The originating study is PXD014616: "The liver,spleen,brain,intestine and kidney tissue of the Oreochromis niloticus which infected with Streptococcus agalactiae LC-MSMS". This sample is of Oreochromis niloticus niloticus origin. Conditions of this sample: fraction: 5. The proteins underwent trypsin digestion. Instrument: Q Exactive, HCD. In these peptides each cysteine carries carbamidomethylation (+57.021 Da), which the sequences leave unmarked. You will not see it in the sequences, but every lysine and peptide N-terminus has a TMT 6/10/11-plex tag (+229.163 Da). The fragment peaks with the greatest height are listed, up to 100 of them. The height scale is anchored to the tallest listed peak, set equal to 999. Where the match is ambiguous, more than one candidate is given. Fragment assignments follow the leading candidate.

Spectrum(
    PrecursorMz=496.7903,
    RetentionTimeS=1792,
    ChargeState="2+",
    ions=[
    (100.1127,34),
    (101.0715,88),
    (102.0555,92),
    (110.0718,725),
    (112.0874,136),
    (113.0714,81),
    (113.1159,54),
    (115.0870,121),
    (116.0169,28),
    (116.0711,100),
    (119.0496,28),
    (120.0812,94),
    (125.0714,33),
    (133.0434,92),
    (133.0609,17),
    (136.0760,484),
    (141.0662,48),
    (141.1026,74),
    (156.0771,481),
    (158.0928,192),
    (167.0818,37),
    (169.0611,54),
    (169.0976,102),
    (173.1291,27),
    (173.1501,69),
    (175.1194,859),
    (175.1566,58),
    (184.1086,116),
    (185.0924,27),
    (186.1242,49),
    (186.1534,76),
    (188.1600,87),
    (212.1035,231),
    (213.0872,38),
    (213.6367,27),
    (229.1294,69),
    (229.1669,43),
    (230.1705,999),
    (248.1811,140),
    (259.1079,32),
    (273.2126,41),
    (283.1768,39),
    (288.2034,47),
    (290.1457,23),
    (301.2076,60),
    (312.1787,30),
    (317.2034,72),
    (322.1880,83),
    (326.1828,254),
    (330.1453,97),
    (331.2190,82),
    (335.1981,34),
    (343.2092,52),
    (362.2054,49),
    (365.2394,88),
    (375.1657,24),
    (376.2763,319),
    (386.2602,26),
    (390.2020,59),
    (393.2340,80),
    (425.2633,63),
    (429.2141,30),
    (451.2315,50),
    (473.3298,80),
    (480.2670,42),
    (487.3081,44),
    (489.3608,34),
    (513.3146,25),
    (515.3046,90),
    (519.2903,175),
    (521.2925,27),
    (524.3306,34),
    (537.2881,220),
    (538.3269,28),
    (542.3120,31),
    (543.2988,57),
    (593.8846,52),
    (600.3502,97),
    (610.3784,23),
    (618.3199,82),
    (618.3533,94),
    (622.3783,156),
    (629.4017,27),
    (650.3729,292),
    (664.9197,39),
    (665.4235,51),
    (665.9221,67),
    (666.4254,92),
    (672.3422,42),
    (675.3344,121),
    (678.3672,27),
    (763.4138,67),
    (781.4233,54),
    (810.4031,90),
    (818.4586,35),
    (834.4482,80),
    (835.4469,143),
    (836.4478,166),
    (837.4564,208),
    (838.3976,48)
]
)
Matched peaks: 112.0874 = imm(R-NH3); 136.0760 = imm(Y); 158.0928 = y1-NH3; 175.1194 = y1; 229.1294 = y2-NH3; 230.1705 = cleaved tag; 326.1828 = y3-NH3; 343.2092 = y3; 365.2394 = a1; 393.2340 = b1; 480.2670 = b2; 513.3146 = y5; 537.2881 = b3; 600.3502 = y6; 622.3783 = a4; 650.3729 = b4; 818.4586 = b6
Possible identities:
1. YSGIPAR | highly likely, 90%
Modifications: only the fixed ones
Calculated mass: 991.5654 Da
Precursor error: +0.7 ppm
Intensity explained: 37%
Cleavages seen: 5 of 6
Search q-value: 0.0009
Residues whose order the peaks leave open: P5-A6
Likely interfering peptide: SPTYCQVIHR (3+), giving 312.1787 = y2; 425.2633 = y3; 515.3046 = b3; 524.3306 = y4; 678.3672 = b4; 838.3976 = b5